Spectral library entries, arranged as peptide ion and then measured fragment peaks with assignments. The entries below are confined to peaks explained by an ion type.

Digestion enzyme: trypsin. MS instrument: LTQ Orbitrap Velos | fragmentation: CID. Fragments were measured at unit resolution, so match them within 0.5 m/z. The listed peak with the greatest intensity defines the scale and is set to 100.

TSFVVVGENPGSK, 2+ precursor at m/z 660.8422
• 318.1 → 7 (b3-H2O);
• 336.1 → 7 (b3);
• 388.2 → 17 (y4);
• 435.3 → 16 (b4);
• 502.3 → 16 (y5);
• 506.4 → 6 (a5);
• 516.3 → 13 (b5-H2O);
• 534.3 → 21 (b5);
• 566.9 → 14 (y11(2+));
• 615.5 → 21 (b6-H2O);
• 616.6 → 7 (b6-H2O iso1);
• 631.4 → 25 (y6);
• 632.4 → 7 (y6 iso1);
• 633.4 → 50 (b6);
• 634.4 → 9 (b6 iso1);
• 672.5 → 10 (b7-H2O);
• 688.3 → 100 (y7);
• 689.3 → 12 (y7 iso1);
• 690.4 → 9 (b7);
• 787.4 → 79 (y8);
• 788.4 → 13 (y8 iso1);
• 819.5 → 13 (b8);
• 886.5 → 54 (y9);
• 887.5 → 7 (y9 iso1);
• 916.6 → 6 (b9-NH3);
• 933.6 → 16 (b9);
• 985.6 → 12 (y10)
Posterior probability: 99%